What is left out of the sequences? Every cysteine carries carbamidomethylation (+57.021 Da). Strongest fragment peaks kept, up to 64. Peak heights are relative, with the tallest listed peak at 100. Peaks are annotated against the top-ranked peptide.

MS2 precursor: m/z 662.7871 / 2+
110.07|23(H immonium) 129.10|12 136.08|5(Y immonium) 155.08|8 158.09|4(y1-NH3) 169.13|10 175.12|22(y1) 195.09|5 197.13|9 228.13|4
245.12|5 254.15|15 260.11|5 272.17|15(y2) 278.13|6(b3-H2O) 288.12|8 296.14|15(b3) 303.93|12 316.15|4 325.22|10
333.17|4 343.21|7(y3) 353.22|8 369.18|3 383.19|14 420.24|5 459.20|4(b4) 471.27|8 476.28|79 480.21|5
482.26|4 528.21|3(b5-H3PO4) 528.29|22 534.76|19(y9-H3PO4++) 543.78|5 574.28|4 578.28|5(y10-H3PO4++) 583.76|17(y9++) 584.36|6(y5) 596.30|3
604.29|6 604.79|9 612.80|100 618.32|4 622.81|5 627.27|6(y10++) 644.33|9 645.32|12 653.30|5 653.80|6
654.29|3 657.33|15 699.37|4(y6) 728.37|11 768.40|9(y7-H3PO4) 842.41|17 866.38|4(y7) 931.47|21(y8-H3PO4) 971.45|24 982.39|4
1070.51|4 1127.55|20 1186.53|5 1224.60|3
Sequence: ASHYS[+79.9663]DQLAPR
ID confidence: 99%
PTMs: phosphorylation on S5 | Precursor mass error: -0.9 ppm | Intensity explained: 27% | Precursor neutral mass: 1323.560 Da | Order taken from the database: Q7-L8

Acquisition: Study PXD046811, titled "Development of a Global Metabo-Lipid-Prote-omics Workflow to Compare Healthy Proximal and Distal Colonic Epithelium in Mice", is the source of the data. Species of origin: Mus musculus. Sample conditions: genotype: wild type; health: healthy. Digestion: trypsin. How were the spectra acquired? On Q Exactive HF-X, using HCD.